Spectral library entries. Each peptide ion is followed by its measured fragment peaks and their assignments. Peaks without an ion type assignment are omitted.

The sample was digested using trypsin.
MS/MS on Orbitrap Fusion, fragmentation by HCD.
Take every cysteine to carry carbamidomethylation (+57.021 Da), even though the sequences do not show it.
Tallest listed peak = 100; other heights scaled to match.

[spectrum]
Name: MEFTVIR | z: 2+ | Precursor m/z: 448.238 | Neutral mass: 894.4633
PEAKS
(104.053 100) imm. M|(120.081 78) imm. F|
(175.119 94) y1|(233.095 74) a2|
(261.090 34) b2|(288.203 29) y2|
(488.319 31) y4|(635.387 77) y5|
(764.427 43) y6
Match confidence: firm